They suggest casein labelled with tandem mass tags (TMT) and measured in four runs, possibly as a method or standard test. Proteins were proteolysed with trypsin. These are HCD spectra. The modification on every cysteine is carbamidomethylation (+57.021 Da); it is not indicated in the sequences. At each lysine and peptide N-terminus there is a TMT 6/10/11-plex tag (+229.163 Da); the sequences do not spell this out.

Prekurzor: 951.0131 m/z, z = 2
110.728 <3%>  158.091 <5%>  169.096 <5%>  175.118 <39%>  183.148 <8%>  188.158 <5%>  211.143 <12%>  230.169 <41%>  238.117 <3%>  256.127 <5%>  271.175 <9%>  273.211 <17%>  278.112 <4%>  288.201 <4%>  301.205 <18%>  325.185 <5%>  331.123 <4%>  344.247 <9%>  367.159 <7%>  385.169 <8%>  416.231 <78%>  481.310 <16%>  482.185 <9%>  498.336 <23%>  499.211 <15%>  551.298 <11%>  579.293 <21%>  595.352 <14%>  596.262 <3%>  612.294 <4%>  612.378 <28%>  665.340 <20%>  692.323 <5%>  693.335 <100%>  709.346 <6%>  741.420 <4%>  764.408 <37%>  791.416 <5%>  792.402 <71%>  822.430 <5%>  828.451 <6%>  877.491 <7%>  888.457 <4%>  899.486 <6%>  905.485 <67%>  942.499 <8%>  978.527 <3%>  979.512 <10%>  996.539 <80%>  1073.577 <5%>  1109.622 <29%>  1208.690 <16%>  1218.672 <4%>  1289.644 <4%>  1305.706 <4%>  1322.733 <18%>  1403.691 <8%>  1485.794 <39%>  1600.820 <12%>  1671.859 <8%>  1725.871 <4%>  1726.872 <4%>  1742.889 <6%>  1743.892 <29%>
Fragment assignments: 175.118: y1 +R | 288.201: y2 +L | 498.336: y4 +PL | 612.378: y5 +N | 741.420: y6 +E | 828.451: y7 +S | 899.486: y8 +A | 996.539: y9 +P | 1109.622: y10 +L | 1208.690: y11 +V | 1322.733: y12 +N | 1485.794: y13 +Y | 1600.820: y14 +D | 301.205: b1 +A | 416.231: b2 +D | 579.293: b3 +Y | 693.335: b4 +N | 792.402: b5 +V | 905.485: b6 +L | 1073.577: b8 +PA | 1289.644: b10 +SE | 1403.691: b11 +N | 158.091: y1-NH3 | 271.175: y2-NH3 | 481.310: y4-NH3 | 595.352: y5-NH3 | 978.527: y9-H2O | 979.512: y9-NH3 | 1305.706: y12-NH3 | 888.457: b6-NH3 | 273.211: a1 | 551.298: a3 | 665.340: a4 | 764.408: a5 | 877.491: a6 | 942.499: prec-NH3++ | 169.096: PA internal | 183.148: LP-CO internal | 211.143: LP internal | 238.117: PAS-H2O internal | 256.127: PAS internal | 278.112: YN internal | 325.185: NPL internal | 331.123: SEN internal | 385.169: PASE internal | 499.211: PASEN internal | 596.262: PASENP internal | 230.169: tag ion
Ranking:
1. ADYNVLPASENPLLR, probability 0.99
PTMs: only the fixed ones | Theoretical neutral mass: 1900.0257 Da | Mass error: -7.4 ppm | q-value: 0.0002 | Measured neutral mass: 1900.012 Da